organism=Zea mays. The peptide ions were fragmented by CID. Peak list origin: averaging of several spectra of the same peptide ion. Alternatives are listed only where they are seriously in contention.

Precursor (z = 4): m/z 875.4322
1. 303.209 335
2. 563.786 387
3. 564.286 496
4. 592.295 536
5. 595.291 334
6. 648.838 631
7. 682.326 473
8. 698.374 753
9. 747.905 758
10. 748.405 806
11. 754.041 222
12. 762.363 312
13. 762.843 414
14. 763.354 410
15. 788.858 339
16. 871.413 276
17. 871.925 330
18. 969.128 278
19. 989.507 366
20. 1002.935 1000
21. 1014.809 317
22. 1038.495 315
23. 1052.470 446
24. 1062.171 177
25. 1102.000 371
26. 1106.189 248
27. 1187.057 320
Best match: ALMAAHSPPLHGLVVPSEDAHQSEYVSEQDKR
Conf.: fairly confident
Other contenders: none in contention
Formula: C151H236N44O50S | Calculated monoisotopic mass: 3497.6998 Da | Matched intensity: 74% | Bond coverage: 11 of 31 | Order not fixed by the main ion series: A1-H6, P8-L10, P16-D19, A20-V26, S27-D30, K31-R32
Fragment assignments:
mz,ion
1002.935,y17^2
748.405,b15^2 M+1
747.905,b15^2
698.374,b14^2
648.838,b13^2
592.295,b12^2
564.286,b11^2 M+1
682.326,b7
1052.470,y18^2
563.786,b11^2
1102.000,y19^2
989.507,b10
788.858,y13^2
303.209,y2
595.291,b6
1187.057,y21^2
762.363,y6